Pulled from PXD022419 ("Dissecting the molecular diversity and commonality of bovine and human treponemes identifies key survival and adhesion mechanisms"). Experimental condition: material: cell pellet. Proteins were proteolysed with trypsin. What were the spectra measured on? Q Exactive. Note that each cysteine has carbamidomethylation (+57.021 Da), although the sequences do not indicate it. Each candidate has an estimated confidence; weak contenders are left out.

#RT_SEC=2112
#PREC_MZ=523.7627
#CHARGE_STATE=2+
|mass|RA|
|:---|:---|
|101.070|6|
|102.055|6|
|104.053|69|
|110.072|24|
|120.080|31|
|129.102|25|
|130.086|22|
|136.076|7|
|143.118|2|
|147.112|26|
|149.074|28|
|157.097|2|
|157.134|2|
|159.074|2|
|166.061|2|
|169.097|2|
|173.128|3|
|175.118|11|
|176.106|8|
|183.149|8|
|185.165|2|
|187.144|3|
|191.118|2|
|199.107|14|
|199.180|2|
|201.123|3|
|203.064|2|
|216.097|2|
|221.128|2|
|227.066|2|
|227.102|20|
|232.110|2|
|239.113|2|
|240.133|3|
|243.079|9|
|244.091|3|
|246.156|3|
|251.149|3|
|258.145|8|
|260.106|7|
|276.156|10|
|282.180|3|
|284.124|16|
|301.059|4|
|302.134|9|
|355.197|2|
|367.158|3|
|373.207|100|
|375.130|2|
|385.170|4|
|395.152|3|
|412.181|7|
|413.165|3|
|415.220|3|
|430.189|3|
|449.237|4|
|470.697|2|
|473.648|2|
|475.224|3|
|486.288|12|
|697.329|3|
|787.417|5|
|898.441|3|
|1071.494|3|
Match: MQDSVIPEK
Match probability: 0.99
PTMs: none | Elemental formula: C44H75N11O16S | Calculated mass: 1045.5114 Da | Matched intensity: 66% | Bonds covered: 6 of 8 | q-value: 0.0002 | From protein: tyrosine ammonia-lyase (HMPREF9195_00718, A0AA87TFD7) | Observed mass: 1045.511 Da | Order taken from the database: M1-Q2, S4-V5
Explained peaks: 147.11 y1, 276.16 y2, 373.21 y3, 486.29 y4, 787.42 y7, 260.11 b2, 375.13 b3, 129.10 y1-H2O, 130.09 y1-NH3, 258.15 y2-H2O, 355.20 y3-H2O, 898.44 y8-NH3, 449.24 y8-H2O²⁺, 243.08 b2-NH3, 232.11 a2, 199.11 internal PE-CO, 203.06 internal DS, 216.10 internal QD-CO, 227.10 internal PE, 244.09 internal QD, 284.12 internal DSV-H2O, 302.13 internal DSV, 415.22 internal DSVI, 430.19 internal QDSV, 101.07 imm(Q), 102.06 imm(E), 104.05 imm(M)